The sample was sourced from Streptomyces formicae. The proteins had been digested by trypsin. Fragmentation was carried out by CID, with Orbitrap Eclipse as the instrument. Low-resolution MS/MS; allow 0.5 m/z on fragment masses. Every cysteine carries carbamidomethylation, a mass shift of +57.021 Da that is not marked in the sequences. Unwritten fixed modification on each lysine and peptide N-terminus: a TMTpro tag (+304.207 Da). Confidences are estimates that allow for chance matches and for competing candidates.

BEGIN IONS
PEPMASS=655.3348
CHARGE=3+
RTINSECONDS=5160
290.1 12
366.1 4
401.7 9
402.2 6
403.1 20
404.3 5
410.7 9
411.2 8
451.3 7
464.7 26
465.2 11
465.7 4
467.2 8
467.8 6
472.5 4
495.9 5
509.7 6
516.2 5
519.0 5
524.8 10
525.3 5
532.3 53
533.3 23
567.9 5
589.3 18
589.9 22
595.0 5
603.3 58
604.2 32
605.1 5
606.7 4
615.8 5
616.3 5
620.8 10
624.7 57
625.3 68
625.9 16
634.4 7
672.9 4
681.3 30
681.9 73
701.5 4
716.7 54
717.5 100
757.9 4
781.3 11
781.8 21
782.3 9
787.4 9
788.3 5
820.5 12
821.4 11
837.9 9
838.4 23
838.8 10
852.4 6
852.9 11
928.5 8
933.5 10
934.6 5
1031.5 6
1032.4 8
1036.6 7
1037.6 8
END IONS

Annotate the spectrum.
290.1: y2
403.1: y3
404.3: y3 isotope
410.7: b7^2+
467.2: b8^2+
524.8: b9^2+
532.3: y4
533.3: y4 isotope
589.3: b10^2+
603.3: y5
615.8: b11-18^2+
624.7: b11^2+
681.3: b12^2+
716.7: b13^2+
781.8: b14^2+
787.4: y7
788.3: y7 isotope
820.5: b7
838.4: b15^2+
933.5: b8
934.6: b8 isotope
1031.5: y9

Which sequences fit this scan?
AGGGDSALDEALAEIDR (high, 99%)

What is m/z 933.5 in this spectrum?
The peak at m/z 933.5 is assigned to b8, which represents the first 8 residues (AGGGDSAL), charge 1+.

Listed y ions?
y2, y3, y4, y5, y7 and y9.

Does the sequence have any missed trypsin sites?
Count: 0.